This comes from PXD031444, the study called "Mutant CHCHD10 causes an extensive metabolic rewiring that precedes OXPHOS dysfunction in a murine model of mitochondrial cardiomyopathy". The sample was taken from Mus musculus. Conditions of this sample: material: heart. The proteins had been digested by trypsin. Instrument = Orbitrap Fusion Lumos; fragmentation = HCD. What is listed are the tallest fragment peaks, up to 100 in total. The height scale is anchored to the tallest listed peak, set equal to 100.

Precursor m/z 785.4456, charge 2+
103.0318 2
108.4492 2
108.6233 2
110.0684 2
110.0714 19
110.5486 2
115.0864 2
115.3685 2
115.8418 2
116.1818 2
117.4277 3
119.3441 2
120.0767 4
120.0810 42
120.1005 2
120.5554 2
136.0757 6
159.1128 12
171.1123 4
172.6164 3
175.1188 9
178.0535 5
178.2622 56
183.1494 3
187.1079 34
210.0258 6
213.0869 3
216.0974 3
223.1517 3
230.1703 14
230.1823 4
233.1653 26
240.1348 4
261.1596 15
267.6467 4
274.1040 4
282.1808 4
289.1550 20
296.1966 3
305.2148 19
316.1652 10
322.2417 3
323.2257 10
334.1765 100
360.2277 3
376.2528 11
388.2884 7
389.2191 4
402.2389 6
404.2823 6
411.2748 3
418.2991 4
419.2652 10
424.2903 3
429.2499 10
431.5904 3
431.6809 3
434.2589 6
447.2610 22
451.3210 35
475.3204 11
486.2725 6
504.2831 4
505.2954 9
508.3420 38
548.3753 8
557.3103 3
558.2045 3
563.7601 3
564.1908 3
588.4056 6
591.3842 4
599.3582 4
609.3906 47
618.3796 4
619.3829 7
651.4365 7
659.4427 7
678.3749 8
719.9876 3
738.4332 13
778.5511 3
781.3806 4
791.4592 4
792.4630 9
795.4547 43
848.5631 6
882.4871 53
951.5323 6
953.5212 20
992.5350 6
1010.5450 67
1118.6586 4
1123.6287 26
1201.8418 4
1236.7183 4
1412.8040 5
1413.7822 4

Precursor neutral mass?
M = (m/z − 1.00728) × 2 = 1568.877 Da.

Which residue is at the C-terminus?
Lysine (K)

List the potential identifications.
SVFILGASGETGK(tmtpro), 99%

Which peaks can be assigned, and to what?
451.3210 -> y1 +K(tmtpro), 508.3420 -> y2 +G, 609.3906 -> y3 +T, 738.4332 -> y4 +E, 795.4547 -> y5 +G, 882.4871 -> y6 +S, 953.5212 -> y7 +A, 1010.5450 -> y8 +G, 1123.6287 -> y9 +L, 1236.7183 -> y10 +I, 187.1079 -> b2 +SV, 334.1765 -> b3 +F, 447.2610 -> b4 +I, 591.3842 -> y3-18, 992.5350 -> y8-18, 316.1652 -> b3-18, 429.2499 -> b4-18, 599.3582 -> b6-18, 159.1128 -> a2, 419.2652 -> a4, 171.1123 -> int(LG), 216.0974 -> int(GAS), 233.1653 -> int(FI-28), 261.1596 -> int(FI), 274.1040 -> int(SGE), 360.2277 -> int(VFI), 120.0810 -> imm F, 305.2148 -> whole tag

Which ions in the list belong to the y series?
y1, y2, y3, y4, y5, y6, y7, y8, y9 and y10.

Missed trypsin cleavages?
Zero missed sites.

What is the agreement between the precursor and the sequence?
Using the theoretical m/z of 785.4440, one obtains an error of +2.0 ppm.

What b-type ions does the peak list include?
b2, b3 and b4.